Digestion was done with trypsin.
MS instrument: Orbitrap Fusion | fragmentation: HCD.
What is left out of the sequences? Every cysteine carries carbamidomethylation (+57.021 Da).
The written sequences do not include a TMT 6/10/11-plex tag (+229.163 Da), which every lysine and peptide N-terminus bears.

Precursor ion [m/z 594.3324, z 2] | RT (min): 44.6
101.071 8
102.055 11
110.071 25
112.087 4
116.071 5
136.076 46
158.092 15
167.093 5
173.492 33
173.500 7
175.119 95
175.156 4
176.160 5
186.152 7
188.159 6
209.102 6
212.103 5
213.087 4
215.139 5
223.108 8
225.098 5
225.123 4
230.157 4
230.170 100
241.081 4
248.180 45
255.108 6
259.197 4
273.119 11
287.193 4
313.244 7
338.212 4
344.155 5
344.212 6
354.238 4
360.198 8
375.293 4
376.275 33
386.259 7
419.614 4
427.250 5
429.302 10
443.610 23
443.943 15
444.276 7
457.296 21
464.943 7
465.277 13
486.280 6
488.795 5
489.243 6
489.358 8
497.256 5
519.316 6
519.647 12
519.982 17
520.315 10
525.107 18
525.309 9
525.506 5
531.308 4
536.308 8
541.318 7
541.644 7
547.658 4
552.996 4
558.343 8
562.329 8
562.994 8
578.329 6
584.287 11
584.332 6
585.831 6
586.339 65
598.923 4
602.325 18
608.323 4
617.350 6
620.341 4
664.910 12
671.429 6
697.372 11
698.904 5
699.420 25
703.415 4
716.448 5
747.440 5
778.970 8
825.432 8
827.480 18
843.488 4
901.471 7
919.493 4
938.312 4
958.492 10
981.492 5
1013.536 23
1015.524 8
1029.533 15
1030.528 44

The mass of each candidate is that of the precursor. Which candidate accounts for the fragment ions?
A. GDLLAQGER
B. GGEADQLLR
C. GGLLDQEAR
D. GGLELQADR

D, peptide GGLELQADR.

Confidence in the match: very strong, 99%
Peak assignments: Imm-Q 101.07; Imm-E 102.06; Imm-R-NH3 112.09; y1-NH3 158.09; y1 175.12; cleaved tag 230.17; a1 259.20; y2-NH3 273.12; b1 287.19; y3-NH3 344.16; b2 344.21; a3 429.30; b3 457.30; y4 489.24; a4 558.34; b4 586.34; y5 602.33; a5 671.43; b5 699.42; b6 827.48; y8 901.47; b8 1013.54
Likely also present: KKM(ox)EGDLNEM(ox)EIQLSHANR (5+, m/z 593.32): y3 360.20; y4 497.26; y5 584.29; y6 697.37; y7 825.43